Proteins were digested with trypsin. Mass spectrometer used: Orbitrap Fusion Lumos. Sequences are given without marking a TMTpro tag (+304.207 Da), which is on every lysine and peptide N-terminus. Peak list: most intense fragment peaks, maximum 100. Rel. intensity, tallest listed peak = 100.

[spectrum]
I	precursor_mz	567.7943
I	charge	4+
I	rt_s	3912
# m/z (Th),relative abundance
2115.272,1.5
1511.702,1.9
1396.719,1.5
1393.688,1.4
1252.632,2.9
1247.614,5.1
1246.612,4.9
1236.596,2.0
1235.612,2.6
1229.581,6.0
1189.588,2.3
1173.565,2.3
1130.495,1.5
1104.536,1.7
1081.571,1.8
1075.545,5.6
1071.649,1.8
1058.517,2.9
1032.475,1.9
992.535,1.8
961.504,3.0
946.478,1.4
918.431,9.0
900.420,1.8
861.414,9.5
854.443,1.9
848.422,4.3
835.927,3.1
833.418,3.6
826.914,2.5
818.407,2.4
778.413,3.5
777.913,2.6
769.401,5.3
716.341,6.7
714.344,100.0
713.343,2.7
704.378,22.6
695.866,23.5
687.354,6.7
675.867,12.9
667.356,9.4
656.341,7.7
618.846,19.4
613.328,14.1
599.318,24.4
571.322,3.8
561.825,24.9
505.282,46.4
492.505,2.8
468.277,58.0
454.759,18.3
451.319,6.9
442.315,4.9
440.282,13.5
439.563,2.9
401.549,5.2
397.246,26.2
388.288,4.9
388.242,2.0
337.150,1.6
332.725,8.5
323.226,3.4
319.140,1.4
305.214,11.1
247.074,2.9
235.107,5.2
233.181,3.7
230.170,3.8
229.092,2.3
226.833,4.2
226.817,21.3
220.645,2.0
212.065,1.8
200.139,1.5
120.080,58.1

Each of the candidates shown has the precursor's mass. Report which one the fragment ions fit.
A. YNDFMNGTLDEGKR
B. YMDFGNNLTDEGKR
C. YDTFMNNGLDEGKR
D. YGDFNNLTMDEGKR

Best fit: B

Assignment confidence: 0.99
Peak identities:
  714.344 b3
  120.080 imm(F)
  468.277 b1
  505.282 y6^2
  397.246 y4^2
  561.825 y7^2
  599.318 b2
  695.866 y10-17^2
  704.378 y10^2
  618.846 y8^2
  454.759 y5^2
  440.282 a1
  675.867 y9^2
  305.214 intact tag
  861.414 b4
  667.356 y9-17^2
  918.431 b5
  332.725 y3^2
  769.401 y11-17^2
  571.322 a2
  833.418 a4
  778.413 y11^2 iso1
  247.074 MD internal
  777.913 y11^2
  826.914 y12-17^2
  229.092 NN internal
  388.242 y4-18^2
  1032.475 b6
  992.535 y6-17
  900.420 b5-18
  319.140 FGN internal